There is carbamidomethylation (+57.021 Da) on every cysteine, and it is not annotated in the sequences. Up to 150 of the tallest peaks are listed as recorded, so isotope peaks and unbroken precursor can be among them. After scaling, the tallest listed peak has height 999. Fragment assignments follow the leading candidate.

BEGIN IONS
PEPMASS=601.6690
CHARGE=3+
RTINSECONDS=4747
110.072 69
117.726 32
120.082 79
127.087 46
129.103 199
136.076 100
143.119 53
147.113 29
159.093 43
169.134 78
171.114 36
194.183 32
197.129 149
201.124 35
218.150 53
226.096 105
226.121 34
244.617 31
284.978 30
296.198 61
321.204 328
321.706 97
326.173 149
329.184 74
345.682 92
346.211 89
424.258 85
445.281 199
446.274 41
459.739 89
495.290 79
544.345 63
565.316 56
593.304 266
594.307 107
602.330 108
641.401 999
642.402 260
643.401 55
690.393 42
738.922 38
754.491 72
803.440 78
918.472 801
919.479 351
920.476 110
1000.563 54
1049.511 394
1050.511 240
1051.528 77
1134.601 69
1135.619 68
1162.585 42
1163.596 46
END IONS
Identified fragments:
- y6, 641.40
- b8, 918.47
- b9, 1049.51
- b8 iso1, 919.48
- y6 2+, 321.20
- b5, 593.30
- y6 iso1, 642.40
- b9 iso1, 1050.51
- y4, 445.28
- y1-H2O, 129.10
- internal-PLD, 326.17
- internal-PV, 197.13
- b8 iso2, 920.48
- b5 iso1, 594.31
- imm Y, 136.08
- y6 2+ iso1, 321.71
- b6 2+, 345.68
- b8 2+, 459.74
- y3, 346.21
- internal-PVVQ, 424.26
- b7, 803.44
- internal-PV-CO, 169.13
- y3-NH3, 329.18
- y7, 754.49
- a10, 1134.60
- y5, 544.35
- internal-PVV, 296.20
- y6 iso2, 643.40
- y9, 1000.56
- y2, 218.15
- b10 iso1, 1163.60
- b10, 1162.59
- y2-NH3, 201.12
- y1, 147.11
Ranking: {"TRYTAPLDMIPVVQAK": "99%"}
Modified residues: none | Elemental formula: C81H135N21O23S | Explained intensity: 84% | Source protein: Nebulin isoform X1 (NEB, A0ABM5F1Q5) | Residues the ladder does not order: T1-A5

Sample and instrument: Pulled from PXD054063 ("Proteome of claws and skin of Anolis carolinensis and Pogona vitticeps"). Species listed for the study: Anolis carolinensis and Pogona vitticeps. Tissue lysed in urea/thiourea/CHAPSO/DTT at 70 °C, homogenized, reduced, alkylated, SP3 bead cleanup, trypsin/LysC digestion, SPE; nano-LC Ultimate 3000 with Orbitrap Exploris 480 and FAIMS. Recorded for this sample: material: back skin. The protease here was trypsin. MS2 spectra: HCD, acquired on Orbitrap Exploris 480.